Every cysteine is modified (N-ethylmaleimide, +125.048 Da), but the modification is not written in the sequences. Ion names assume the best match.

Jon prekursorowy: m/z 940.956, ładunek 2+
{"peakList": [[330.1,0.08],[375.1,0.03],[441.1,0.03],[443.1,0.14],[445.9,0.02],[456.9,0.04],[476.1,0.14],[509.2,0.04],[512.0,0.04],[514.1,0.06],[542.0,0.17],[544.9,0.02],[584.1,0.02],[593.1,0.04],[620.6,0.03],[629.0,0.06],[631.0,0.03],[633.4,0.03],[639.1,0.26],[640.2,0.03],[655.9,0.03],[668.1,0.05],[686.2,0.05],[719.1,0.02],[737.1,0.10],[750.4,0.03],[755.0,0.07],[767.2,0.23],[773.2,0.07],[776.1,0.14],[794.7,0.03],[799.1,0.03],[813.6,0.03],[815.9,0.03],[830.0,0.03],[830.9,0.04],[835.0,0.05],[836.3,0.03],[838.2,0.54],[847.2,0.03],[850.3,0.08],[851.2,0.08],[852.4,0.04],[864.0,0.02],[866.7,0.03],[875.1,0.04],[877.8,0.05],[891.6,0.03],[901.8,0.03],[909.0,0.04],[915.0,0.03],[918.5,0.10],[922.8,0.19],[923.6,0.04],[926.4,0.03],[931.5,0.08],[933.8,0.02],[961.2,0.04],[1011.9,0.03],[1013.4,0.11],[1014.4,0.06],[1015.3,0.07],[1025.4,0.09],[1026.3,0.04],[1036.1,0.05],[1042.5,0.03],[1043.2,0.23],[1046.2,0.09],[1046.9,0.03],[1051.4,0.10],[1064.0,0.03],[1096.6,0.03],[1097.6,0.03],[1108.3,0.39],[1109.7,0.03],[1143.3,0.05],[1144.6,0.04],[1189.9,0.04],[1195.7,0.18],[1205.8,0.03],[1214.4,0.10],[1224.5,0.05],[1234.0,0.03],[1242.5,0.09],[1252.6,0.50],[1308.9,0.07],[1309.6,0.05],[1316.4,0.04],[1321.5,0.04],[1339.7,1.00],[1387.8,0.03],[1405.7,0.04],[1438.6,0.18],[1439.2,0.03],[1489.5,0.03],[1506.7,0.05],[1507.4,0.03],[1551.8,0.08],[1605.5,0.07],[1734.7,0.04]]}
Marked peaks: 1339.7 -> y13, 838.2 -> y7, 1252.6 -> y12, 1108.3 -> y10, 639.1 -> y5, 767.2 -> y6, 1043.2 -> b10, 1195.7 -> y11, 1438.6 -> y14, 542.0 -> b4, 476.1 -> y4, 776.1 -> y15++, 443.1 -> b3, 1051.4 -> y9, 1214.4 -> a12, 1025.4 -> b10-H2O, 1242.5 -> b12, 1551.8 -> y15, 931.5 -> parent-H2O++, 330.1 -> b2, 1605.5 -> b15, 773.2 -> b7, 514.1 -> a4, 1506.7 -> b14, 668.1 -> b6-H2O, 1224.5 -> b12-H2O, 686.2 -> b6, 1321.5 -> y13-H2O, 1734.7 -> b16, 1405.7 -> b13, 640.2 -> y5 M+1, 375.1 -> y3, 1489.5 -> b14-NH3, 926.4 -> b9-H2O
Candidates, best first:
1) TCLVSGSGNVAQYTVEK | secure
Intensity explained: 65%; Bond coverage: 14 of 16; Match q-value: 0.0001; Precursor neutral mass: 1879.897 Da

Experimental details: The protease here was trypsin. Setup: Orbitrap Fusion Lumos, CID. Low-resolution MS/MS; allow 0.5 m/z on fragment masses.